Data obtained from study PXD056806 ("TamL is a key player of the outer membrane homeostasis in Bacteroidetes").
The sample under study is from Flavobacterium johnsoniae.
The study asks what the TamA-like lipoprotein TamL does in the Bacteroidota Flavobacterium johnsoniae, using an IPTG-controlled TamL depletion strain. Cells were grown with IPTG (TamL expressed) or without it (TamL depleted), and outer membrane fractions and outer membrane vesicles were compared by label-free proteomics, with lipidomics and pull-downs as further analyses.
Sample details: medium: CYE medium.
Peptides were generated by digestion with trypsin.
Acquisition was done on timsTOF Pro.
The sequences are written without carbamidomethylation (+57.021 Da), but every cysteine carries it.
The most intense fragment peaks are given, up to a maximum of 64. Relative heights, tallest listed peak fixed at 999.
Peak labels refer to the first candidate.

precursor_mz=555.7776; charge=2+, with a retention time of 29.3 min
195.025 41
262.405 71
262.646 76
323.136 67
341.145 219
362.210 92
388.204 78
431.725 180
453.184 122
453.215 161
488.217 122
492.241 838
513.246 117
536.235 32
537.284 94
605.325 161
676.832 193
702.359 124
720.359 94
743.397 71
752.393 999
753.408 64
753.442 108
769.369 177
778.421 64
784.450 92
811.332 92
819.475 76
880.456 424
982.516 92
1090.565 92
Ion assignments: 492.241 y4+ | 605.325 y5+ | 752.393 y6+ | 880.456 y7+ | 720.359 b6+ | 431.725 y7-H2O++ | 341.145 b3-H2O+ | 488.217 b4-H2O+ | 362.210 int. FLT
Assignment: ETQFLTESR (secure)
Mods: none
Intensity explained: 60%
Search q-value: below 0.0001
Protein match: TonB-dependent receptor (Fjoh_3901, A5FD15)
Position in protein: 697-705
Precursor neutral mass: 1109.541 Da